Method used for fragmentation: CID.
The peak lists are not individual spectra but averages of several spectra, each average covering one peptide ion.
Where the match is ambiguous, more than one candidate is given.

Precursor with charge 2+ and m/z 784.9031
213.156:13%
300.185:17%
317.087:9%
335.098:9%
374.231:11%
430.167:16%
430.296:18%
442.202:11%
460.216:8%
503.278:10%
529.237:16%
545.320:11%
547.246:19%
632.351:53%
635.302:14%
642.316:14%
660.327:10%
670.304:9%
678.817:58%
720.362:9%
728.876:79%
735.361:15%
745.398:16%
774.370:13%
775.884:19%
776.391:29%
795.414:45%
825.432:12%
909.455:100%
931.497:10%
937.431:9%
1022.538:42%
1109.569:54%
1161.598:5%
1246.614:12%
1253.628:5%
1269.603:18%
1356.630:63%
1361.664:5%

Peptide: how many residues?
14 residues.

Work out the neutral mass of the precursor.
A neutral mass of 1567.792 Da follows from (m/z − 1.00728) × 2.

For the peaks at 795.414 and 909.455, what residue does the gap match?
Subtraction gives 114.041, which matches the residue mass of asparagine (N) (114.043).

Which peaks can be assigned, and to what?
| m/z | ion |
|---|---|
| 909.455 | y8 |
| 1356.630 | y12 |
| 678.817 | y12++ |
| 1109.569 | y10 |
| 632.351 | y6 |
| 795.414 | y7 |
| 1022.538 | y9 |
| 776.391 | precursor-H2O++ isotope |
| 547.246 | b5 |
| 775.884 | precursor-H2O++ |
| 1269.603 | y11 |
| 430.296 | y4 |
| 300.185 | b3 |
| 529.237 | b5-H2O |
| 735.361 | y13++ |
| 635.302 | y11++ |
| 642.316 | b6-H2O |
| 774.370 | b7 |
| 213.156 | b2 |
| 442.202 | b4-H2O |
| 545.320 | y5 |
| 660.327 | b6 |
| 670.304 | y12-NH3++ |
| 317.087 | SC[Carbamidomethyl]S-H2O internal |
| 335.098 | SC[Carbamidomethyl]S internal |
| 937.431 | b8 |
| 460.216 | b4 |

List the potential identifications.
  VISC[Carbamidomethyl]SINYSDGILK - secure, 99%

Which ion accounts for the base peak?
m/z 909.455, ion y8, the last 8 residues (NYSDGILK), charge 1+.

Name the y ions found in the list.
y4, y5, y6, y7, y8, y9, y10, y11, y12 and y13.

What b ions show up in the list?
b2, b3, b4, b5, b6, b7 and b8.